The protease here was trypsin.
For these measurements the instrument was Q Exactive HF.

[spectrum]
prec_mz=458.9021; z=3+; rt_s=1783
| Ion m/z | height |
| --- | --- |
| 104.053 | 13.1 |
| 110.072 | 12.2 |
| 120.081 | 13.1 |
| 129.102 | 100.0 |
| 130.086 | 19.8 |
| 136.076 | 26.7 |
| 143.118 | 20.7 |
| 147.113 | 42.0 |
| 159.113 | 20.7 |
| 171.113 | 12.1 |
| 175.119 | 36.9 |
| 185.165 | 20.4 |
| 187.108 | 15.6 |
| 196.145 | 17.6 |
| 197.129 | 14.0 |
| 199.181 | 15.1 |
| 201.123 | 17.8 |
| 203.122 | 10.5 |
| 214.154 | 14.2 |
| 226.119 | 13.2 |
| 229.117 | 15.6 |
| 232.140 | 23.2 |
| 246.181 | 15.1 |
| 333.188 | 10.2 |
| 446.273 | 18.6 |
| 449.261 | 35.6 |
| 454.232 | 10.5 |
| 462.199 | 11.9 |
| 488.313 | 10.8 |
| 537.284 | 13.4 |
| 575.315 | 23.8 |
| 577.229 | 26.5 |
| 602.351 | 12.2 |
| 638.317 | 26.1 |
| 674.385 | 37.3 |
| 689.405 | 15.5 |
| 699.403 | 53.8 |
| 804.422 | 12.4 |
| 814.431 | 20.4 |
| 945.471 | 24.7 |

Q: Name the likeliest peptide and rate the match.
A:
#1 VSDKMDPNELVK (confident)

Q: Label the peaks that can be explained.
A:
m/z 104.053: immonium M
m/z 129.102: y1-H2O
m/z 130.086: y1-NH3
m/z 147.113: y1
m/z 159.113: a2
m/z 187.108: b2
m/z 246.181: y2
m/z 454.232: int. PNEL
m/z 462.199: int. SDKM
m/z 488.313: y4
m/z 537.284: y9(2+)
m/z 602.351: y5
m/z 638.317: y11(2+)
m/z 699.403: y6
m/z 814.431: y7
m/z 945.471: y8

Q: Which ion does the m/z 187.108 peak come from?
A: The peak at m/z 187.108 belongs to b2, i.e. the first 2 residues (VS), charge 1+.